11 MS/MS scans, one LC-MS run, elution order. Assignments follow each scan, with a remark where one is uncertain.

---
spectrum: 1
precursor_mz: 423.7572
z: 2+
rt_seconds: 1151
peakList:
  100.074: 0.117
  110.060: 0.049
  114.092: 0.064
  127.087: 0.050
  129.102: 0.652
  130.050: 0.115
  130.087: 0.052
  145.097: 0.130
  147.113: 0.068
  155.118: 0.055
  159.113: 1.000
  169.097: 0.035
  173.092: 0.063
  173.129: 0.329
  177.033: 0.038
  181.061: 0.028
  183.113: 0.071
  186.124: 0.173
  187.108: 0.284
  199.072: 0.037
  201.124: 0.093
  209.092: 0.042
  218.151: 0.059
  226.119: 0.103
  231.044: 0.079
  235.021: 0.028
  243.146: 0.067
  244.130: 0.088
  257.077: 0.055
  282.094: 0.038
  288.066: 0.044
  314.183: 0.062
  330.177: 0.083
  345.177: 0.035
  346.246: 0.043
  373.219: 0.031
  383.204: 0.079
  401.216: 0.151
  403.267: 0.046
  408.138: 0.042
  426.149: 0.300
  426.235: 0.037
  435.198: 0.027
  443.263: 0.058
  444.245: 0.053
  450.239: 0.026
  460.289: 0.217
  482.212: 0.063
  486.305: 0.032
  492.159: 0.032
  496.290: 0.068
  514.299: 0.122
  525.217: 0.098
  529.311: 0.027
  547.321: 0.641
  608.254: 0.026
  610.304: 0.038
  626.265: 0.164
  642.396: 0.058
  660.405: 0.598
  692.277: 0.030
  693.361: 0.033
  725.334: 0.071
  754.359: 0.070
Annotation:
147.11	y1
218.15	y2
346.25	y3
403.27	y4
460.29	y5
547.32	y6
660.41	y7
187.11	b2
444.25	b5
129.10	y1-H2O
130.09	y1-NH3
201.12	y2-NH3
443.26	y5-NH3
529.31	y6-H2O
642.40	y7-H2O
169.10	b2-H2O
426.24	b5-H2O
159.11	a2
186.12	int. GK
243.15	int. GGK
314.18	int. GGKA
330.18	int. SGGK
Proposed sequence: SVLSGGKAK
Probability correct: 99%
Error: +3.3 ppm; Cleavages seen: 7 of 8; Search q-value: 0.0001

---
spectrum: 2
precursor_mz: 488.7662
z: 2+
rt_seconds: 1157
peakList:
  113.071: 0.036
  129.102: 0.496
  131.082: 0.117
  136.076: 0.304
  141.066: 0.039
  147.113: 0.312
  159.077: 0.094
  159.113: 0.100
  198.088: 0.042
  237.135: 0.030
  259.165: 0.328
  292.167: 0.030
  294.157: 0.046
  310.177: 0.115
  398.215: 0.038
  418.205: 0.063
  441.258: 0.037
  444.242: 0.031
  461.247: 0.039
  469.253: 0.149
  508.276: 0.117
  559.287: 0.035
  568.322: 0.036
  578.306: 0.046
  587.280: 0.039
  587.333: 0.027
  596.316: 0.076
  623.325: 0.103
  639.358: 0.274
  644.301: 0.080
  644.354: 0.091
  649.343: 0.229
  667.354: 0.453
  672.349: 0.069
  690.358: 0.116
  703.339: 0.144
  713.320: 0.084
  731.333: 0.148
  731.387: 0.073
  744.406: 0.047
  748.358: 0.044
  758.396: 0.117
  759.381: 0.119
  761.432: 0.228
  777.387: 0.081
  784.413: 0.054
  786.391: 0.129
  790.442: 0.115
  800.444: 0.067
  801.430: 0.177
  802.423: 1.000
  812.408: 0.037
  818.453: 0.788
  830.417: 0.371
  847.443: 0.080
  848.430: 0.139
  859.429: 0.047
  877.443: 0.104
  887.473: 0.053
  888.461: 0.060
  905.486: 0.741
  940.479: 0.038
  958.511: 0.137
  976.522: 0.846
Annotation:
147.11	y1
310.18	y2
508.28	y4
761.43	y6
818.45	y7
905.49	y8
159.08	b2
469.25	b5
667.35	b7
830.42	b8
129.10	y1-H2O
292.17	y2-H2O
744.41	y6-NH3
800.44	y7-H2O
801.43	y7-NH3
887.47	y8-H2O
888.46	y8-NH3
444.24	y8-H2O++
141.07	b2-H2O
198.09	b3-H2O
649.34	b7-H2O
812.41	b8-H2O
131.08	a2
441.26	a5
639.36	a7
802.42	a8
976.52	precursor
398.22	int. SGPR
136.08	imm. Y
Proposed sequence: ASGPRPTYK
Probability correct: 99%
Error: +4.2 ppm; Cleavages seen: 6 of 8; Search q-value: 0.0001

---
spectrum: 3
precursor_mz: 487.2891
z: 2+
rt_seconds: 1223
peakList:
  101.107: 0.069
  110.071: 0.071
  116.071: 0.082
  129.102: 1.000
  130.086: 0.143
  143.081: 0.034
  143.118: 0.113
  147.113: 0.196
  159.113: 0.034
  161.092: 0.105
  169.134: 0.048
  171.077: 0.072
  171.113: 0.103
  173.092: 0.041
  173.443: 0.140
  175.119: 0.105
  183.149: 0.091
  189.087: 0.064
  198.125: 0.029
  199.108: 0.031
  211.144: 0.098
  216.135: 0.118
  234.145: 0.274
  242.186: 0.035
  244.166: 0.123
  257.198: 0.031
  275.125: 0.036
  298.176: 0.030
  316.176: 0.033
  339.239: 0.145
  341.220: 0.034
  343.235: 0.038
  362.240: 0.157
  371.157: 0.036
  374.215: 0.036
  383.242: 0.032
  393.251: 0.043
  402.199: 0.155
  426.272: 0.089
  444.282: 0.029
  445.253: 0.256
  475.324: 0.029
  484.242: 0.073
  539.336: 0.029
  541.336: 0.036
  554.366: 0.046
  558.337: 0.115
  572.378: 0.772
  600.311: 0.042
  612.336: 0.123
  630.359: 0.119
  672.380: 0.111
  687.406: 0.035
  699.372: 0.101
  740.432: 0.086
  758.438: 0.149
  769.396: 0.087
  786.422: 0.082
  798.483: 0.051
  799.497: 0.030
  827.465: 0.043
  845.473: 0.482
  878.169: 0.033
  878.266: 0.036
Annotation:
147.11	y1
234.15	y2
362.24	y3
475.32	y4
572.38	y5
687.41	y6
758.44	y7
845.47	y8
216.14	b2
402.20	b4
612.34	b6
740.43	b7
827.47	b8
129.10	y1-H2O
130.09	y1-NH3
554.37	y5-H2O
198.13	b2-H2O
199.11	b2-NH3
101.11	a1
183.15	int. PL-CO
211.14	int. PL
242.19	int. LK
339.24	int. PLK
371.16	int. SADP
426.27	int. PLKS
Proposed sequence: KSADPLKSK
Probability correct: 99%
Error: +3.3 ppm; Cleavages seen: 8 of 8; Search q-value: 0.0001
Looks chimeric with: STNNIAQAR/2 at m/z 487.76, with y1 175.12, b2 189.09, y3 374.22, y4 445.25, y5 558.34, y6 672.38, y7 786.42

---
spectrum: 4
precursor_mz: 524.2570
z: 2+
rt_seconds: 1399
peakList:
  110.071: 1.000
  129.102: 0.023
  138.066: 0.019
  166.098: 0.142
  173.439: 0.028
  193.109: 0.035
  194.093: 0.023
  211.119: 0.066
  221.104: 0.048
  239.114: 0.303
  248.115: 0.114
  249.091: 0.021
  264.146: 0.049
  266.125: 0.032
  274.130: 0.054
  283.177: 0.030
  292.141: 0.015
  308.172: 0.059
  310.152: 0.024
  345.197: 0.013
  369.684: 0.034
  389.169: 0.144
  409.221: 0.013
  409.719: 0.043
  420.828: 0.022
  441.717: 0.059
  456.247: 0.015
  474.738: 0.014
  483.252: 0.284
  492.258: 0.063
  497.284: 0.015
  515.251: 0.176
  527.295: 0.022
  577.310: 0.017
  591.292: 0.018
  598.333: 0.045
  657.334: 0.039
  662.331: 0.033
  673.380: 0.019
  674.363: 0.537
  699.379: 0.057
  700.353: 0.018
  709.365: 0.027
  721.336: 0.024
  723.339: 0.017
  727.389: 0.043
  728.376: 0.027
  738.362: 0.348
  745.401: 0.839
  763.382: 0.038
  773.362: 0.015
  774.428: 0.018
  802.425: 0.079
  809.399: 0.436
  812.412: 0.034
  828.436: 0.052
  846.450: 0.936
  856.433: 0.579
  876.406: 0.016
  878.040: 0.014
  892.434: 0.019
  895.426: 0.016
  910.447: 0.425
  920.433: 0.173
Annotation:
738.36	y6
369.68	y6++
809.40	y7
910.45	y8
239.11	b2
310.15	b3
441.72	b8++
577.31	y5-CH4SO
674.36	y6-CH4SO
721.34	y6-NH3
745.40	y7-CH4SO
846.45	y8-CH4SO
892.43	y8-H2O
221.10	b2-H2O
292.14	b3-H2O
211.12	a2
492.26	precursor-CH4SO++
515.25	precursor-H2O++
110.07	imm. H
Proposed sequence: HTAPARTM(+15.99)F
Probability correct: 99%
Error: +2.6 ppm; Cleavages seen: 4 of 8; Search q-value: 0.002

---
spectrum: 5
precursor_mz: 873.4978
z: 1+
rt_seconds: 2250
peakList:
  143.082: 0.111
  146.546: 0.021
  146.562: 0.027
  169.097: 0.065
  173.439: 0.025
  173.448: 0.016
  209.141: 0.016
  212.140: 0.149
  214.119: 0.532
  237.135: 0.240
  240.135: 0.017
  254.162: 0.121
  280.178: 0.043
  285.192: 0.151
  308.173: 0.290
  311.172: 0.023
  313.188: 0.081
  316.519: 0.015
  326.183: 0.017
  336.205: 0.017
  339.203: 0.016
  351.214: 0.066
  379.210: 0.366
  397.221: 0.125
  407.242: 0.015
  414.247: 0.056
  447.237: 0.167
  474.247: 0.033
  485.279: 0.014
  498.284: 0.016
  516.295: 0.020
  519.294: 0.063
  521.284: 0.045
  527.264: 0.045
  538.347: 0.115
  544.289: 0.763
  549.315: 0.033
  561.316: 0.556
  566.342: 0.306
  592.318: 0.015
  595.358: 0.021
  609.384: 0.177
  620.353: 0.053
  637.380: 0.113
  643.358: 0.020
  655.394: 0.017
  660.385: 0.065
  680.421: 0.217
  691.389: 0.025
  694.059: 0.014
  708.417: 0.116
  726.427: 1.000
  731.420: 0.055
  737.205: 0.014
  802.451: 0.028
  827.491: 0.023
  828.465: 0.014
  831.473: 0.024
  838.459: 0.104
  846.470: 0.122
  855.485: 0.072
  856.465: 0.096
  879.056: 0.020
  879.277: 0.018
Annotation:
561.32	y5
660.39	y6
731.42	y7
143.08	b2
214.12	b3
313.19	b4
566.34	b6
637.38	b7
708.42	b8
447.24	y4-NH3
544.29	y5-NH3
643.36	y6-NH3
549.32	b6-NH3
620.35	b7-NH3
691.39	b8-NH3
285.19	a4
538.35	a6
609.38	a7
680.42	a8
855.49	precursor-H2O
856.47	precursor-NH3
254.16	int. PR
339.20	int. AAVP
Proposed sequence: AAAVPRAAF
Probability correct: 99%
Error: +4.2 ppm; Cleavages seen: 6 of 8; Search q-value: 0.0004

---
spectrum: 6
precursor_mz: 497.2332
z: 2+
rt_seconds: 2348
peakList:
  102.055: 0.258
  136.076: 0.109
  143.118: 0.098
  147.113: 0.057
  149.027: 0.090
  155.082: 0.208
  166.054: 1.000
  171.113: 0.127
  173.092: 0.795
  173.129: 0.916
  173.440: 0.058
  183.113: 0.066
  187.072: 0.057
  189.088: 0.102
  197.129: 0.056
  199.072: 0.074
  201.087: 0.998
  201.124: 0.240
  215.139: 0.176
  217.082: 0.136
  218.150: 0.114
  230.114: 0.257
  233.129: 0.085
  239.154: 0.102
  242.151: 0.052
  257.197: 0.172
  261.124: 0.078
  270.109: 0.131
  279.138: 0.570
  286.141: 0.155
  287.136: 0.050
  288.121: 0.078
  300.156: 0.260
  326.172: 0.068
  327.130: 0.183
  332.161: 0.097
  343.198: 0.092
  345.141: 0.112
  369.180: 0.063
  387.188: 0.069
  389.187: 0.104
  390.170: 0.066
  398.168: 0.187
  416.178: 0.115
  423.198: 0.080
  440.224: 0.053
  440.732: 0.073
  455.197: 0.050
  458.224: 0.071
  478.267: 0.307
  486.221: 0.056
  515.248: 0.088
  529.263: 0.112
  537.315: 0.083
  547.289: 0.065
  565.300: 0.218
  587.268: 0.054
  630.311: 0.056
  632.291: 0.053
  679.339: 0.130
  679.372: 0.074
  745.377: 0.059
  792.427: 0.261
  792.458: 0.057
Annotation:
166.05	y1
279.14	y2
201.09	b2
300.16	b3
486.22	b5
587.27	b6
215.14	y2-CH4SO
343.20	y3-CH4SO
389.19	y3-H2O
390.17	y3-NH3
630.31	y6-CH4SO
173.09	a2
458.22	a5
270.11	int. ADT-H2O
286.14	int. VAD
288.12	int. ADT
327.13	int. DTQ-H2O
345.14	int. DTQ
387.19	int. VADT
416.18	int. ADTQ
102.06	imm. E
Proposed sequence: AEVADTQLM(+15.99)
Probability correct: 80%
Could also be: GELGETQIM(+15.99) 15%
More than one sequence is compatible with the scan.
Looks chimeric with: SILNSPYAK/2 at m/z 496.78, with y1 147.11, b2 201.12, y2 218.15, y4 478.27, y5 565.30, y6 679.34, y7 792.43

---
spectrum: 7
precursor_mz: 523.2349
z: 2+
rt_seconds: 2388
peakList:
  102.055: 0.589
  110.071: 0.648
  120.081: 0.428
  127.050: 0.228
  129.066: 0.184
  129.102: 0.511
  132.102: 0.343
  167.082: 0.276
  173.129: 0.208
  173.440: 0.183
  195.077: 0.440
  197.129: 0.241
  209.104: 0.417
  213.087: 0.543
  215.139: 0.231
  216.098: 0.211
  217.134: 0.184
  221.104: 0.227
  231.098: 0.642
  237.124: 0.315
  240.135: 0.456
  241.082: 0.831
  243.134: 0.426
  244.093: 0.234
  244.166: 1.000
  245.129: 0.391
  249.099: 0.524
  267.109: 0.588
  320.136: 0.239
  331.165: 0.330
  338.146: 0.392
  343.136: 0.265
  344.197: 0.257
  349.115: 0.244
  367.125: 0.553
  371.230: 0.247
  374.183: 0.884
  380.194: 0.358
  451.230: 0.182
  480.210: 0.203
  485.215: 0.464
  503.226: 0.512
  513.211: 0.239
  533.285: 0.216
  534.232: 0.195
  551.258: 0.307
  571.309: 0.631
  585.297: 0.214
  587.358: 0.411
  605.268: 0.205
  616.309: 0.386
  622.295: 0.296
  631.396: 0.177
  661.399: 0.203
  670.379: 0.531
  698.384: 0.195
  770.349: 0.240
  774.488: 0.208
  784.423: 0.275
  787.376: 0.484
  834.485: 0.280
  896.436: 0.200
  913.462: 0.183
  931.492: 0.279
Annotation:
237.12	y2
374.18	y3
503.23	y4
616.31	y5
787.38	y7
485.22	y4-H2O
770.35	y7-NH3
241.08	b2-H2O
102.06	a1
231.10	a2
320.14	int. EHA-H2O
338.15	int. EHA
380.19	int. IEH
451.23	int. IEHA
110.07	imm. H
120.08	imm. F
Proposed sequence: EEGNIEHAF
Probability correct: 99%
Error: +3.8 ppm; Cleavages seen: 5 of 8; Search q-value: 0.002

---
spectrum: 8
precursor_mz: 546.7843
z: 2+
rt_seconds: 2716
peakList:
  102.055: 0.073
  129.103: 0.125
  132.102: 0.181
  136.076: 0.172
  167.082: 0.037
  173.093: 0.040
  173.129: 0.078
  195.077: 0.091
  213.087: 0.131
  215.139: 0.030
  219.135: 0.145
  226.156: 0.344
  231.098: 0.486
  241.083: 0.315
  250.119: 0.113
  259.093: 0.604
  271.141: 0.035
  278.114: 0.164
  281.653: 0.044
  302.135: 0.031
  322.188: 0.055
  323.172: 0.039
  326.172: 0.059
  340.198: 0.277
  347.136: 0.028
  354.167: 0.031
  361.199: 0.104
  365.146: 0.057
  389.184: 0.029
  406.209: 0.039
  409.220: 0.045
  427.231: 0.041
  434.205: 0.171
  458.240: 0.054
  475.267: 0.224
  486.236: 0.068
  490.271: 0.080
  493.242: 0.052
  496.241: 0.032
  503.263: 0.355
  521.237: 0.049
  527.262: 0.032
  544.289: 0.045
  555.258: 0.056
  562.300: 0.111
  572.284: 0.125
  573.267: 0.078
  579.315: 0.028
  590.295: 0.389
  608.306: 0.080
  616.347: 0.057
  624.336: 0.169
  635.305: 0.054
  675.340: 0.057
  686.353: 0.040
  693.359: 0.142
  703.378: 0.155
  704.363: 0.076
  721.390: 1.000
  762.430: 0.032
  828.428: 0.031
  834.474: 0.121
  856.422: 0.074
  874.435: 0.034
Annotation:
132.10	y1
219.14	y2
496.24	y4
624.34	y5
721.39	y6
361.20	y6++
834.47	y7
259.09	b2
874.44	b7
703.38	y6-H2O
704.36	y6-NH3
241.08	b2-H2O
354.17	b3-H2O
579.32	b5-H2O
693.36	b6-H2O
856.42	b7-H2O
102.06	a1
231.10	a2
226.16	int. PK
250.12	int. NY-CO
278.11	int. NY
340.20	int. PKN
347.14	int. NYS-H2O
365.15	int. NYS
406.21	int. KNY
493.24	int. KNYS
503.26	int. PKNY
590.30	int. PKNYS
136.08	imm. Y
Proposed sequence: EEIPKNYSI
Probability correct: 99%
Error: +3.8 ppm; Cleavages seen: 6 of 8; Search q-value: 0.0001

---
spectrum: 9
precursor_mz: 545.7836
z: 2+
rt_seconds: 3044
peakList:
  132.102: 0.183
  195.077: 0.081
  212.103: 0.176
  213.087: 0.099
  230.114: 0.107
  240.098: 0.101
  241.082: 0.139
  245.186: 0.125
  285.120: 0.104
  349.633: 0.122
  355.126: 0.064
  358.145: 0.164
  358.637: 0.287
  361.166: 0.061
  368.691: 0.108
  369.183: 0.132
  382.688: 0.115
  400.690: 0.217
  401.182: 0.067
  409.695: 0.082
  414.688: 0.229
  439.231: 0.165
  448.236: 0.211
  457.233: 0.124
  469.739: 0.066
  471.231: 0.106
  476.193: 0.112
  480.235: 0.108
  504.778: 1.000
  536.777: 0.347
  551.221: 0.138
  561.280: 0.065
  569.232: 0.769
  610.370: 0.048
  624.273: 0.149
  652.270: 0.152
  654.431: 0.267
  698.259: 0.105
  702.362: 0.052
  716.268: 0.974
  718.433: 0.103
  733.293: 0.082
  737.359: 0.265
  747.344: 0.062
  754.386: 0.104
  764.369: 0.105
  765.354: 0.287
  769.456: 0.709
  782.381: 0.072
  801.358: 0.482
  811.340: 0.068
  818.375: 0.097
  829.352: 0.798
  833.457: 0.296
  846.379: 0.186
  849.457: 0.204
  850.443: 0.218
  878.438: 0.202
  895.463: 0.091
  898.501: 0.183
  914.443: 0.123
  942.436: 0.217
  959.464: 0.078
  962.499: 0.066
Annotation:
132.10	y1
245.19	y2
718.43	y6
833.46	y7
962.50	y8
733.29	b6
846.38	b7
959.46	b8
480.24	b8++
654.43	y6-CH4SO
769.46	y7-CH4SO
898.50	y8-CH4SO
240.10	b2-H2O
241.08	b2-NH3
355.13	b3-H2O
569.23	b5-NH3
285.12	b5-NH3++
716.27	b6-NH3
358.15	b6-H2O++
358.64	b6-NH3++
782.38	b7-CH4SO
829.35	b7-NH3
414.69	b7-H2O++
895.46	b8-CH4SO
942.44	b8-NH3
471.23	b8-H2O++
230.11	a2
536.78	precursor-H2O++
361.17	int. GRM(+15.99)
476.19	int. DGRM(+15.99)
Proposed sequence: QEDGRM(+15.99)LLI
Probability correct: 99%
Error: +3.5 ppm; Cleavages seen: 6 of 8; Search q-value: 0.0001

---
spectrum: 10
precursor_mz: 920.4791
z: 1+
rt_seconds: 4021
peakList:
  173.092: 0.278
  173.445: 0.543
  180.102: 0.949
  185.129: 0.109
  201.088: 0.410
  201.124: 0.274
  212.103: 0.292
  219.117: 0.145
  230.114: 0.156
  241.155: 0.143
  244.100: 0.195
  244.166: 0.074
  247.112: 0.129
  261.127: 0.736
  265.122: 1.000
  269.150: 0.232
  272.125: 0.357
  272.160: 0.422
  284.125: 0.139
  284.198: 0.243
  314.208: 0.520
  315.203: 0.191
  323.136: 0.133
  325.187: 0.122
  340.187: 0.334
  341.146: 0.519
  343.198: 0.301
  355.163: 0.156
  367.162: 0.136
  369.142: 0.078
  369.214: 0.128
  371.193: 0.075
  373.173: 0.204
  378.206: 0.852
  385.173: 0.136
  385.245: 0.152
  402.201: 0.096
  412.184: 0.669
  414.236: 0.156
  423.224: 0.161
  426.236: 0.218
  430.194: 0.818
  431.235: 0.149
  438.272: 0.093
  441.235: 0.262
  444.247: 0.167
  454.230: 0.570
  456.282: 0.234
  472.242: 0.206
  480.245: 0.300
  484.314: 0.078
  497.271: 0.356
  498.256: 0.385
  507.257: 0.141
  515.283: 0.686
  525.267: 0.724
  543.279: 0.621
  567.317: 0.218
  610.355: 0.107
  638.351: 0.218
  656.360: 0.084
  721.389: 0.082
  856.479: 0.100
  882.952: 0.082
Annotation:
265.12	y2
378.21	y3
201.09	b2
272.13	b3
373.17	b4
430.19	b5
543.28	b6
656.36	b7
201.12	y2-CH4SO
247.11	y2-H2O
314.21	y3-CH4SO
484.31	y5-CH4SO
355.16	b4-H2O
412.18	b5-H2O
525.27	b6-H2O
638.35	b7-H2O
173.09	a2
402.20	a5
515.28	a6
856.48	precursor-CH4SO
212.10	int. ATG-H2O
230.11	int. ATG
272.16	int. TGI
284.20	int. GIL
343.20	int. ATGI
385.25	int. TGIL
431.24	int. GILM(+15.99)
Proposed sequence: AEATGILM(+15.99)V
Probability correct: 99%
Error: +3.6 ppm; Cleavages seen: 6 of 8; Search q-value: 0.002

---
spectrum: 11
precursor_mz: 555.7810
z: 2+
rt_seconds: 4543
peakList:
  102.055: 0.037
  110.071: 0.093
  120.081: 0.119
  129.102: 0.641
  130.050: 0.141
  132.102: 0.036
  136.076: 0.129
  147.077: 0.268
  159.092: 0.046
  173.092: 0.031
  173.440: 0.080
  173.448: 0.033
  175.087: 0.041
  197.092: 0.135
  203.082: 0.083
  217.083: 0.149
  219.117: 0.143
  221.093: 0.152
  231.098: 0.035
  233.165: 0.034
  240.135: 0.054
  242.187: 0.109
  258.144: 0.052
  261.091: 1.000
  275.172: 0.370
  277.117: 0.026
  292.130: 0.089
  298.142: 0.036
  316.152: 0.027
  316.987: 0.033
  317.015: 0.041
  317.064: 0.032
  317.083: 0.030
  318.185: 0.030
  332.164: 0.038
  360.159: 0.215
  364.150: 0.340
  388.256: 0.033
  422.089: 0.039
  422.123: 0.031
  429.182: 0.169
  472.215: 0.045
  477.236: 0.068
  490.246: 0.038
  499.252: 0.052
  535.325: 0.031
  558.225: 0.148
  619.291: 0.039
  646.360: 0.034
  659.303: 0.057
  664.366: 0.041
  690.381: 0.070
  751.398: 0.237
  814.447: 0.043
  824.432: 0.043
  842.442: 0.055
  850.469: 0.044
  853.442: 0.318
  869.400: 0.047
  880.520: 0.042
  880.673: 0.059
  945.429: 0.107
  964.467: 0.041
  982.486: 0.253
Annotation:
147.08	y1
275.17	y2
388.26	y3
535.33	y4
664.37	y5
751.40	y6
850.47	y7
499.25	y8++
261.09	b2
360.16	b3
130.05	y1-NH3
258.14	y2-NH3
646.36	y5-H2O
490.25	y8-H2O++
197.09	b2-CH4SO
429.18	b4-H2O
558.23	b5-H2O
659.30	b6-CH4SO
332.16	a3
217.08	int. SE
242.19	int. LK
277.12	int. EF
298.14	int. VSE-H2O
316.15	int. VSE
364.15	int. SEF
477.24	int. SEFL
102.06	imm. E
120.08	imm. F
Proposed sequence: (+42.01)-AM(+15.99)VSEFLKQ
Probability correct: 99%
Error: +4.3 ppm; Cleavages seen: 8 of 8; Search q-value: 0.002

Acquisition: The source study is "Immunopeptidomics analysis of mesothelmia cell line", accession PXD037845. The biological source of the sample is Homo sapiens. The peptides were measured without protease digestion. The peptides were measured on Orbitrap Fusion.